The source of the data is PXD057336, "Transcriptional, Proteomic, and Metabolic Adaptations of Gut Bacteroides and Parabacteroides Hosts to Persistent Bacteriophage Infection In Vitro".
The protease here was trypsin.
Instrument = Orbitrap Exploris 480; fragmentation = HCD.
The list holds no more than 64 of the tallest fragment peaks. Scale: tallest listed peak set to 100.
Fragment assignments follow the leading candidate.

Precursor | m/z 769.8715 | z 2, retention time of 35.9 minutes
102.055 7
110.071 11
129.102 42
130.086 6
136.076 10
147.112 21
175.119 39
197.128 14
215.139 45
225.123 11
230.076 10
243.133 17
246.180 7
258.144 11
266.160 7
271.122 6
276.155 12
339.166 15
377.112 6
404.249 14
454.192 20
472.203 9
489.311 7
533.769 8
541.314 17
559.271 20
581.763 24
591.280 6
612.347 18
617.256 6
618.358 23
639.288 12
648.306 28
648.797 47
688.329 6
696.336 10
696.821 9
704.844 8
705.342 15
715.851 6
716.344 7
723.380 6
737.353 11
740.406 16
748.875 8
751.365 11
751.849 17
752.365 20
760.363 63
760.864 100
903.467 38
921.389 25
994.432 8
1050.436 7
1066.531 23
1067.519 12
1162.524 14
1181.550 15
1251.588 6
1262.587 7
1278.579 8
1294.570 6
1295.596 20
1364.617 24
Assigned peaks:
  147.112 y1
  276.155 y2
  404.249 y3
  541.314 y4
  612.347 y5
  740.406 y6
  903.467 y7
  1066.531 y8
  533.769 y8 2+
  1181.550 y9
  591.280 y9 2+
  1295.596 y10
  648.306 y10 2+
  704.844 y11 2+
  243.133 b2
  472.203 b4
  1262.587 b10
  129.102 y1-H2O
  130.086 y1-NH3
  258.144 y2-H2O
  723.380 y6-NH3
  1278.579 y10-NH3
  696.336 y11-NH3 2+
  225.123 b2-H2O
  339.166 b3-H2O
  454.192 b4-H2O
  617.256 b5-H2O
  102.055 a1
  215.139 a2
  760.363 precursor-H2O 2+
  230.076 internal-ND
  266.160 internal-HK
  110.071 imm. H
  136.076 imm. Y
  705.342 y11 2+ M+1
  760.864 precursor-H2O 2+ M+1
Potential peptides: {"ELNDYYQAHKEK as its M+1 isotope": "90%"}
Modified residues: none | Molecular formula: C68H100N18O23 | Bonds covered: 11 of 11 | Neutral mass: 1537.728 Da (M+1 peak)